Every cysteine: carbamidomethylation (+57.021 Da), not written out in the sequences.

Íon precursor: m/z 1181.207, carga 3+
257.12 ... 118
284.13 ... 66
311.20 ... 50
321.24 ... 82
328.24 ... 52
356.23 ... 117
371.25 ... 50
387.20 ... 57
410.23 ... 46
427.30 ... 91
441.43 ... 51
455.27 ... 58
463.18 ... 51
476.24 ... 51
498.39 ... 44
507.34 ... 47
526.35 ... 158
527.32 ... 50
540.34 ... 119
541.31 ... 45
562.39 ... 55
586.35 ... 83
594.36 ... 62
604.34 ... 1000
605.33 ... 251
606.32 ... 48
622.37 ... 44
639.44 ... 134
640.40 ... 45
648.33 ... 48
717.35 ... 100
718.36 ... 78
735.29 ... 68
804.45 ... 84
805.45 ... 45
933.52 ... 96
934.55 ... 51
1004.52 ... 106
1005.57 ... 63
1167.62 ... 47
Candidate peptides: {"GAQVVALPECFNSPYGTSYFADYAESIPGESSK": "90%"}
PTMs: only the fixed ones
Formula: C158H229N37O54S
Calculated mass: 3540.6031 Da
Intensity explained: 76%
From protein: omega-amidase (A0A913WRT9)
Residues: 36-68
Protein's organism: Exaiptasia diaphana
Labelled peaks:
m/z 604.34: y6
m/z 605.33: y6 M+1
m/z 526.35: b6
m/z 639.44: b7
m/z 257.12: b3
m/z 356.23: b4
m/z 1004.52: y10
m/z 717.35: y7
m/z 933.52: y9
m/z 427.30: a5
m/z 804.45: y8
m/z 586.35: y6-H2O
m/z 321.24: y3
m/z 1005.57: y10 M+1
m/z 455.27: b5
m/z 328.24: a4
m/z 934.55: y9 M+1
m/z 527.32: b6 M+1
m/z 507.34: y5
m/z 1167.62: y11
m/z 805.45: y8 M+1
m/z 640.40: b7 M+1
m/z 622.37: b7-NH3
m/z 498.39: a6

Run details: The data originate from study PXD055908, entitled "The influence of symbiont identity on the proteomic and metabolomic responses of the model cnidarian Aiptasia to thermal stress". The sample comes from Exaiptasia diaphana. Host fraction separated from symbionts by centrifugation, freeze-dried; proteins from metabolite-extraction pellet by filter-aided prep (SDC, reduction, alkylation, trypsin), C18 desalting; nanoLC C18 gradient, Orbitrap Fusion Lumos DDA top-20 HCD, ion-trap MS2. The sample: material: host tissue fraction (symbionts removed). Cleavage enzyme: trypsin. Instrument: Orbitrap Fusion Lumos; fragmentation: HCD. Fragment masses are of low resolution, good to about 0.5 m/z.